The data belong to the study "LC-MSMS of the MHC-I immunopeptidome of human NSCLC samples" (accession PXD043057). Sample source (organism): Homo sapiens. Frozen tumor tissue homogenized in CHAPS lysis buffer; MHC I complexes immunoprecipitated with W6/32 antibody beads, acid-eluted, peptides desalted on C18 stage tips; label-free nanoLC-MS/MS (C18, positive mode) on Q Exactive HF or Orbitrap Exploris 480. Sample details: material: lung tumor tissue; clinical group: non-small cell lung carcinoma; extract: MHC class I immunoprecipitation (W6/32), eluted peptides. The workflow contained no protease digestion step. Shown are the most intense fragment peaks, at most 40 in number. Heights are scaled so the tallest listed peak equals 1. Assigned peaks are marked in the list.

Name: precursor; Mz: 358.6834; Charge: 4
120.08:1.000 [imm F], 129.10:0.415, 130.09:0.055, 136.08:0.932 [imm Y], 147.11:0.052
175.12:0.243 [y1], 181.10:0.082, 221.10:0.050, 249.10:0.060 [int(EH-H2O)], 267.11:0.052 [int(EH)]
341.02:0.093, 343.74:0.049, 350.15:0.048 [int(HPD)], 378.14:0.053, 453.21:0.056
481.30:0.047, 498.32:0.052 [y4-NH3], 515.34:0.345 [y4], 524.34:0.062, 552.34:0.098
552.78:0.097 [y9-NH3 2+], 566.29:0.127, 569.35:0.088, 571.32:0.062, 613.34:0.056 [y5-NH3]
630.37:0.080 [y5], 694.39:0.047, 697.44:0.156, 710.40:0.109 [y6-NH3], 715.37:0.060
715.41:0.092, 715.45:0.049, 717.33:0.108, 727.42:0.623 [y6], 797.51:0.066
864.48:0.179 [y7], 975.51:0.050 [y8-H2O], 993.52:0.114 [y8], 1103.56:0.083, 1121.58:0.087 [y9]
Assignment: FYQEHPDLARR, very strong, 99%
Precursor mass error: -0.7 ppm; Matched intensity: 67%; Bond coverage: 7 of 10; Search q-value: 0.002; Taxon: Homo sapiens; Observed mass: 1430.704 Da; Stretches of unproven order: F1-Y2, L8-R10